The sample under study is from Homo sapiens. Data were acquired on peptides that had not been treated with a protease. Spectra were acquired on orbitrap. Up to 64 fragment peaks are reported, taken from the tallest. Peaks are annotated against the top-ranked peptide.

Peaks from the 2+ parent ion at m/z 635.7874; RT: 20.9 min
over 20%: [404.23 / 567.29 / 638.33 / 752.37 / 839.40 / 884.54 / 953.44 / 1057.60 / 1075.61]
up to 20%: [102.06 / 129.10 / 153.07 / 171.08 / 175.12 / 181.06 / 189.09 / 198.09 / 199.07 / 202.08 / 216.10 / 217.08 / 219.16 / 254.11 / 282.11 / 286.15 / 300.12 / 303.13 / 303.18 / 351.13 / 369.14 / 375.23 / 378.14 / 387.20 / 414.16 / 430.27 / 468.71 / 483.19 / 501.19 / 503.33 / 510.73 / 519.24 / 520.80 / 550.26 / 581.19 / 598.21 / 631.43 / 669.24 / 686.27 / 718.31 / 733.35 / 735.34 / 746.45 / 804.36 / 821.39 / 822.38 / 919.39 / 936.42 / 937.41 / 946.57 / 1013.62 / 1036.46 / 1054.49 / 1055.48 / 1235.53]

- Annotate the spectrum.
  102.06 → a1
175.12 → y1
189.09 → a2
198.09 → int TN-H2O
199.07 → b2-H2O
202.08 → int NS
216.10 → int TN
217.08 → b2
286.15 → y2-NH3
300.12 → b3-H2O
303.13 → int STN
303.18 → y2
387.20 → y3-NH3
404.23 → y3
414.16 → b4-H2O
468.71 → y8-NH3(2+)
501.19 → b5-H2O
519.24 → y9-NH3(2+)
550.26 → y4-NH3
567.29 → y4
638.33 → y5
686.27 → b7-H2O
735.34 → y6-NH3
752.37 → y6
821.39 → y7-H2O
822.38 → y7-NH3
839.40 → y7
936.42 → y8-NH3
953.44 → y8
1054.49 → y9

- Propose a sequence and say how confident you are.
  {"ESTNSNAYTQR": "99%"}

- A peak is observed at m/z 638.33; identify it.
  The annotation at m/z 638.33 is y5, which stands for the last 5 residues (AYTQR), charge 1+.